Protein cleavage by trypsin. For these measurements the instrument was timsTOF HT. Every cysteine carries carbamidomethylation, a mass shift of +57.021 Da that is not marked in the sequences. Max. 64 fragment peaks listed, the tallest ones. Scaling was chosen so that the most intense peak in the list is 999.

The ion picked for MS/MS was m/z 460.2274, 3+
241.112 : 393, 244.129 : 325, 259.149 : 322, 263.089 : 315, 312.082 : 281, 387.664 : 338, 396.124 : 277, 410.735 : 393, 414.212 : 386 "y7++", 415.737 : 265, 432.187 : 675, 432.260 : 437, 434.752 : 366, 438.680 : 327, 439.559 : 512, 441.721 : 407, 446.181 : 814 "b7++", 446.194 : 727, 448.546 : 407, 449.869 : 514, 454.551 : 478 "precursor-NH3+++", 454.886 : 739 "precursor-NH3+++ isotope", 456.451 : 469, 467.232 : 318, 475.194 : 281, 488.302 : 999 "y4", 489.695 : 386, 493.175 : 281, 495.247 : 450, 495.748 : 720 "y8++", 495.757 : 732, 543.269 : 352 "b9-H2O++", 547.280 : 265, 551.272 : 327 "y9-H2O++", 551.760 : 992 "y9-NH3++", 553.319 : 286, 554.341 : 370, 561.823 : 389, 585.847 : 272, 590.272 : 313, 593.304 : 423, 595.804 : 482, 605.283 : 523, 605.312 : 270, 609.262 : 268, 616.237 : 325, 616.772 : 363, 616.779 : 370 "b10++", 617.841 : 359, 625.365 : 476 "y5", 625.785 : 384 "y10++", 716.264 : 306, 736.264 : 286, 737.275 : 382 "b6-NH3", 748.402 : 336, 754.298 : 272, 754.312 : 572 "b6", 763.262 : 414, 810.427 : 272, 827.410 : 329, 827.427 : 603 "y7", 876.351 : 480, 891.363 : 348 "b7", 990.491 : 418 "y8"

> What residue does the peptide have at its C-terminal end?
Lysine, symbol K.

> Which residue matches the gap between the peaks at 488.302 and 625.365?
Spacing 137.063 -> histidine (H), residue mass 137.059.

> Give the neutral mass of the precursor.
The m/z less the proton mass (1.00728), all multiplied by 3, is 1377.660 Da.

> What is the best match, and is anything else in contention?
KMEYSDHLVEK
Estimated probability: 99%
Close rivals: none close

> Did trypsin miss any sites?
Missed cleavages: 1; C-terminal to K1.

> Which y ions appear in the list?
y4, y5, y7, y8 and y10.

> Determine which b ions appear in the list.
b6, b7 and b10.